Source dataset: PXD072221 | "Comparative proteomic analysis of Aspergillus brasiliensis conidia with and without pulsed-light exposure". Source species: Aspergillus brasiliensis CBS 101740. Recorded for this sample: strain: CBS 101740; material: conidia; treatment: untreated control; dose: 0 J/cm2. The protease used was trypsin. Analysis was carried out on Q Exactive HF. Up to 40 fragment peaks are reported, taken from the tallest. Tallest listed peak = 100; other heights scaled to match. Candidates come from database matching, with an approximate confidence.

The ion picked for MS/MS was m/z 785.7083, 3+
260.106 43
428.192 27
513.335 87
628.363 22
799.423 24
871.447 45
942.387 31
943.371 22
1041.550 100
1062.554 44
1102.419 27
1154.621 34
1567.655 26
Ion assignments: 513.335 y5 | 628.363 y6 +D | 871.447 y8 +NE | 1041.550 y10 +GI | 1154.621 y11 +L | 260.106 b2 +VC(cam) | 428.192 b4 +PA | 942.387 b9 | 1102.419 b10 +C(cam)
Sequences that fit:
- VC(cam)PAPC(cam)EGAC(cam)VLGINEDPVGIK: 90%
Molecular formula: C99H163N27O33S3 | Calculated mass: 2354.1069 Da | Mass error: -1.6 ppm | Matched intensity: 78% | Bonds covered: 9 of 21 | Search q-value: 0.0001 | Protein match: Glutamate synthase [NADH] (ASPBRDRAFT_195651, A0A1L9UMR5) | Protein positions: 1711-1732 | Residues the ladder does not order: V1-C2, P3-A4, P5-A9, G13-I14, N15-E16, P18-K22